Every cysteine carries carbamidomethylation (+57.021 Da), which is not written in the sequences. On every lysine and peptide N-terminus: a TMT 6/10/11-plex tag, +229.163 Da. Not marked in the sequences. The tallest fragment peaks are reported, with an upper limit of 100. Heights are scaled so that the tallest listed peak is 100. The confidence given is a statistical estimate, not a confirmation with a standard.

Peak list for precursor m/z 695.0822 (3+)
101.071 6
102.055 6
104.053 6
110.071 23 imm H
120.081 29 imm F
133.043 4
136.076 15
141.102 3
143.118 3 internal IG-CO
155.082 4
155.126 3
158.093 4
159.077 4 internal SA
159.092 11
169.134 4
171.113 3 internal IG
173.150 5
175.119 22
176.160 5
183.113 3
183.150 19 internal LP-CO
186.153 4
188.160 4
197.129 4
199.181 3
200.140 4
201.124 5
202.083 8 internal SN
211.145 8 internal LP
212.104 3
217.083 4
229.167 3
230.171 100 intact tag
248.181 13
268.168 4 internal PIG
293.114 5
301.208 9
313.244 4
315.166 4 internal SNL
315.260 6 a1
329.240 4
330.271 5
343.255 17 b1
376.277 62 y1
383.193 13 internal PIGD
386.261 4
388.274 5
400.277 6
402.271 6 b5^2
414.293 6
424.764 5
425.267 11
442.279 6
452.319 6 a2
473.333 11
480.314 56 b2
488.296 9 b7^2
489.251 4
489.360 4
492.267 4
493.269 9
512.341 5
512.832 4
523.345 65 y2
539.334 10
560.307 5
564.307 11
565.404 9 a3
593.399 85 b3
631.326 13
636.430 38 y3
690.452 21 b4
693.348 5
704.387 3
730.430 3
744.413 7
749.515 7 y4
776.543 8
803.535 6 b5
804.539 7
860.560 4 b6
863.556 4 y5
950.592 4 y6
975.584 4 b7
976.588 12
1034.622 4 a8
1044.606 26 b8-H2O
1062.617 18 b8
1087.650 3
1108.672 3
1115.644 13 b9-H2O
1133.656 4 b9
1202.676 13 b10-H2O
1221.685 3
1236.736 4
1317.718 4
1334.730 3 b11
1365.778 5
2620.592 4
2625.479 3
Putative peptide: LHLPIGDSASNLLFK
P(correct): 0.99
Mods: only the fixed ones
Molecular formula: C91[13C]8H161N21[15N]2O25
Theoretical neutral mass: 2082.2243 Da
Precursor mass error: +0.2 ppm
Share of listed intensity explained: 65%
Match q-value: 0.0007
Source protein: CTP synthase 2 (CTPS2, Q9NRF8)
Position in protein: 270-284
Measured neutral mass: 2082.225 Da

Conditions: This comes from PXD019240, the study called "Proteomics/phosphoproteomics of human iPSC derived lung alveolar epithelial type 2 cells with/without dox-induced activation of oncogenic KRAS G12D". The biological material was derived from Homo sapiens. Recorded for this sample: strain: iPSC line with NKX2-1 GFP and SFTPC tdTomato reporters; material: iPSC-derived alveolar epithelial type 2 cells; genotype: doxycycline-inducible KRAS G12D in AAVS1; extract: whole proteome; tmt mix: doxycycline vs vehicle. Digestion enzyme: trypsin. Analysis was carried out on Q Exactive HF-X. Peaks come from MaxQuant's processed lists, in which most multiply charged fragments are given as 1+.